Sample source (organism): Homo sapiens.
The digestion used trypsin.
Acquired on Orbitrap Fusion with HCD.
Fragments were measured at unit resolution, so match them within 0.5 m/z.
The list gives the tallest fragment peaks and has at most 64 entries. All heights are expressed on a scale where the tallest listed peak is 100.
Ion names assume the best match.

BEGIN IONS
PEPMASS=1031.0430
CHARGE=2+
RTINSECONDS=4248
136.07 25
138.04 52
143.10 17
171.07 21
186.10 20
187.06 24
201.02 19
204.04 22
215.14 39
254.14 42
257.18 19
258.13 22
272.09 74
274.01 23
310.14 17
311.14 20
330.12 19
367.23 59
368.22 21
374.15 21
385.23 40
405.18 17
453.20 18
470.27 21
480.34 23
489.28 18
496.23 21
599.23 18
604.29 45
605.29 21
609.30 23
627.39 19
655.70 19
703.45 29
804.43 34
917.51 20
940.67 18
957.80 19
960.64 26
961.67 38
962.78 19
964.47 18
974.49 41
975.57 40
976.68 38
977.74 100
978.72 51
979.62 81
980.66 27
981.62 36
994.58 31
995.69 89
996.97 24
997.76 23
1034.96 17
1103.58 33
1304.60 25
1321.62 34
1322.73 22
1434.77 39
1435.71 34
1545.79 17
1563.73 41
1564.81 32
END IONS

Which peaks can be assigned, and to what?
y3 374.15
y4 489.28
y5 604.29
y6 703.45
y7 804.43
y8 917.51
y9 974.49
y10 1103.58
y11 1321.62
y12 1434.77
y13 1563.73
b2 171.07
b3 272.09
b4 385.23
b6 627.39
y2-H2O 257.18
y2-NH3 258.13
y11-NH3 1304.60
y13-H2O 1545.79
b3-H2O 254.14
b4-H2O 367.23
b5-H2O 480.34
b6-H2O 609.30
a2 143.10
a5 470.27
y5 M+1 605.29
y11 M+1 1322.73
y12 M+1 1435.71
y13 M+1 1564.81

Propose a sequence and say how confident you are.
GLTLIELW(+31.99)EGLTVDDVQK
Probability: 90%

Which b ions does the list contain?
b2, b3, b4 and b6.

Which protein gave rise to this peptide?
Succinyl-CoA:3-ketoacid coenzyme A transferase 1, mitochondrial (OXCT1, P55809), residues 483 to 500.

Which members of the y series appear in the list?
y3, y4, y5, y6, y7, y8, y9, y10, y11, y12 and y13.